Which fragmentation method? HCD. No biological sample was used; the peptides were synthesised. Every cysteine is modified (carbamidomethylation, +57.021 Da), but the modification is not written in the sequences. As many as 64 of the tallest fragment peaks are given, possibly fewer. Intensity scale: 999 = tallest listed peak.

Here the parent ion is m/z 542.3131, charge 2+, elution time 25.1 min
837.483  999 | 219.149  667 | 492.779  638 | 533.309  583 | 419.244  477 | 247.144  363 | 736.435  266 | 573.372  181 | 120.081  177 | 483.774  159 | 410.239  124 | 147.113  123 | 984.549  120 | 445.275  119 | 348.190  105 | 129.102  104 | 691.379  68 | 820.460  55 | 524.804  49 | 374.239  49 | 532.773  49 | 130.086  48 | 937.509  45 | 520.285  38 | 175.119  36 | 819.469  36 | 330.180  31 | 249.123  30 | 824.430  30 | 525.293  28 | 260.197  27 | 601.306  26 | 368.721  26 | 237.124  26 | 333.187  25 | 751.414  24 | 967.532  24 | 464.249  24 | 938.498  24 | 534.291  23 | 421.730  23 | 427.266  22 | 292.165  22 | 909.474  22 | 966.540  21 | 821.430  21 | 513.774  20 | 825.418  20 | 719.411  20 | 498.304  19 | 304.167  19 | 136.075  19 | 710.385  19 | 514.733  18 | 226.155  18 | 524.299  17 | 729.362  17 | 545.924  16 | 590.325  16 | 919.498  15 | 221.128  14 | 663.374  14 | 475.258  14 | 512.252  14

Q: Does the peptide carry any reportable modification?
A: No, nothing to report.

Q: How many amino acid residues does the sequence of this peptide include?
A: Length: 9 residues.

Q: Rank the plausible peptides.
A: {"VFTYKANLK": 0.99}

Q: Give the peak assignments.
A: 120.081 [Imm-F], 129.102 [y1-H2O], 130.086 [y1-NH3], 136.075 [Imm-Y], 147.113 [y1], 219.149 [a2], 221.128 [FT-CO internal], 247.144 [b2], 249.123 [FT internal], 260.197 [y2], 292.165 [YK internal], 330.180 [b3-H2O], 348.190 [b3], 368.721 [y6++], 374.239 [y3], 410.239 [y7-H2O++], 419.244 [y7++], 427.266 [y4-H2O], 445.275 [y4], 464.249 [TYKA internal], 483.774 [y8-H2O++], 492.779 [y8++], 533.309 [p-H2O++], 573.372 [y5], 710.385 [b6], 719.411 [y6-NH3], 736.435 [y6], 819.469 [y7-H2O], 820.460 [y7-NH3], 824.430 [b7], 837.483 [y7], 919.498 [b8-H2O], 937.509 [b8], 966.540 [y8-H2O], 967.532 [y8-NH3], 984.549 [y8]

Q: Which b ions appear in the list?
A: b2, b3, b6, b7 and b8.

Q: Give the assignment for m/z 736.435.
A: m/z 736.435 is due to y6, that is, the last 6 residues (YKANLK), charge 1+.

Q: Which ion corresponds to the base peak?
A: What appears at m/z 837.483 is y7, namely the last 7 residues (TYKANLK), charge 1+.